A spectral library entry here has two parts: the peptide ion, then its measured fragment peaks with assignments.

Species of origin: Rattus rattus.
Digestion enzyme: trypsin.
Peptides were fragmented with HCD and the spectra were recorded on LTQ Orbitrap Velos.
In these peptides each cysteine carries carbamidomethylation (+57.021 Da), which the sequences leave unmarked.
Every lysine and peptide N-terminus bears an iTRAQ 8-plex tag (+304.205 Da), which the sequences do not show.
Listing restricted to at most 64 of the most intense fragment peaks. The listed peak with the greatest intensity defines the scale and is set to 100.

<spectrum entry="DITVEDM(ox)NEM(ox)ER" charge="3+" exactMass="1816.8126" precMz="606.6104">
<mzs>102.055 158.118 173.128 175.119 182.044 186.076 199.072 201.123 201.184 219.194 229.118 275.125 304.162 308.683 317.171 317.687 321.166 344.220 373.198 374.101 375.249 377.192 387.198 420.236 429.089 434.251 441.217 444.583 445.120 447.099 451.198 451.315 469.780 498.232 502.299 505.327 516.241 532.323 533.320 548.368 562.371 580.241 590.338 616.358 630.284 634.368 646.404 686.412 694.283 713.321 715.428 733.435 777.320 828.348 862.480 892.348 939.381 956.345 957.391 977.503 1003.380 1004.362 1021.391 1085.386</mzs>
<intensities>4 4 4 7 2 3 2 4 2 2 2 3 4 7 3 3 3 3 5 2 4 4 4 47 21 3 2 31 100 2 5 4 3 2 3 4 4 2 26 3 2 4 7 34 8 22 3 2 6 6 4 6 4 9 3 7 4 3 8 3 3 2 6 2</intensities>
<label>"immonium E" "" "" "y1" "" "" "" "" "" "" "" "" "y2" "" "" "" "" "" "" "" "" "" "y3-CH4SO" "b1" "" "" "" "" "" "" "y3" "" "" "" "" "a2" "y4-CH4SO" "" "b2" "" "" "y4" "" "b3-H2O" "y5-CH4SO" "b3" "" "" "y5" "" "b4-H2O" "b4" "y6-CH4SO" "" "b5" "y7-CH4SO" "" "y7" "" "b6" "" "" "y8-CH4SO" "y8"</label>
</spectrum>
Reliability: 99%

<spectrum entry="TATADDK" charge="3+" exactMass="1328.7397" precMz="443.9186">
<mzs>110.060 127.087 129.103 130.087 139.087 141.066 141.094 143.101 145.097 145.109 147.109 149.117 153.109 155.082 158.118 159.077 159.104 161.111 173.093 180.629 185.056 187.072 188.111 194.627 201.184 203.067 203.184 205.191 215.122 216.148 219.195 221.195 223.201 226.119 230.147 231.062 256.130 266.673 271.664 280.670 288.120 302.191 305.211 330.149 348.159 362.233 388.248 405.280 406.258 431.291 433.270 449.301 451.316 459.285 477.295 534.316 542.322 550.349 560.333 566.344 578.344 663.363 681.370 752.403</mzs>
<intensities>5 8 8 7 6 13 14 16 29 18 13 8 34 16 6 10 5 5 19 4 21 11 8 15 64 9 34 17 7 5 34 20 9 4 5 6 8 5 8 6 6 15 19 4 5 30 100 4 62 8 8 14 64 25 65 15 7 6 67 28 20 5 20 4</intensities>
<label>"" "" "" "" "" "" "" "" "" "" "" "" "" "" "" "" "" "" "" "" "" "" "" "" "" "" "" "" "" "" "" "" "" "" "" "" "" "" "" "" "TAD internal" "" "whole tag" "" "" "" "" "" "b1" "" "" "a2" "y1" "b2-H2O" "b2" "" "" "a3" "b3-H2O" "y2" "b3" "y3-H2O" "y3" "y4"</label>
</spectrum>
Reliability: 99%

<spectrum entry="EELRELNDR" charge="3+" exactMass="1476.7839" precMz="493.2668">
<mzs>102.055 112.087 130.086 136.075 141.094 143.101 145.102 147.109 153.108 157.098 157.108 158.093 158.118 159.104 161.111 163.111 165.118 175.119 186.076 188.128 197.128 201.184 203.183 215.139 219.194 225.123 241.130 253.166 269.124 273.120 274.188 290.147 305.210 338.181 370.134 382.211 387.162 404.190 406.257 416.744 429.089 434.251 445.120 445.216 447.100 458.255 467.269 475.233 476.234 481.266 517.273 528.276 535.298 563.295 611.272 628.303 646.315 652.348 676.380 741.393 742.383 785.388 999.481 1156.581</mzs>
<intensities>9 8 2 2 3 2 2 3 8 2 2 10 6 5 4 4 2 46 2 2 4 5 5 3 2 2 2 4 2 4 7 4 2 2 2 3 3 4 2 3 17 23 100 2 2 9 4 3 4 2 9 2 4 12 2 5 11 2 2 3 3 4 2 2</intensities>
<label>"immonium E" "immonium R-NH3" "" "" "" "" "" "" "" "" "y1-H2O" "y1-NH3" "" "" "" "" "" "y1" "" "" "" "" "" "" "" "" "" "" "" "y2-NH3" "" "y2" "whole tag" "" "" "" "y3-NH3" "y3" "a1" "b4(2+)" "" "b1" "" "" "" "y7(2+)" "" "" "" "b5(2+)" "y4" "ELRE internal" "a2" "b2" "" "y5-H2O" "y5" "b8(2+)" "b3" "" "" "y6-NH3" "" ""</label>
</spectrum>
Reliability: 99%

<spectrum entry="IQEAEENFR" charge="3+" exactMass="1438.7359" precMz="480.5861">
<mzs>101.071 102.055 130.050 136.076 139.087 141.094 143.101 145.102 147.109 149.116 153.108 155.082 158.092 173.092 175.119 190.098 195.077 201.087 201.184 203.184 205.190 212.103 213.087 219.194 221.194 234.124 240.098 241.082 244.093 258.109 259.093 272.172 304.227 305.161 305.210 312.119 322.188 355.125 376.247 390.299 418.294 419.204 429.089 434.252 435.321 436.230 444.184 445.120 451.315 505.289 546.353 547.266 563.258 565.273 580.358 591.252 606.336 634.332 675.394 676.308 694.316 726.323 765.352 894.396</mzs>
<intensities>33 43 8 23 9 18 21 22 16 8 77 11 23 14 53 9 10 19 30 17 9 11 9 17 8 12 10 33 9 9 9 20 13 19 38 9 19 10 20 19 100 17 10 12 8 30 18 73 24 27 29 11 8 38 10 8 10 51 15 12 31 8 30 12</intensities>
<label>"immonium Q" "immonium E" "" "" "" "" "" "" "" "" "" "" "y1-NH3" "" "y1" "" "" "" "" "" "" "" "" "" "" "" "" "" "" "" "" "" "" "y2-NH3" "whole tag" "" "y2" "" "" "a1" "b1" "y3-NH3" "" "" "" "y3" "" "" "" "" "b2" "y4-H2O" "" "y4" "" "" "" "" "b3" "y5-H2O" "y5" "" "y6" "y7"</label>
</spectrum>
Reliability: 99%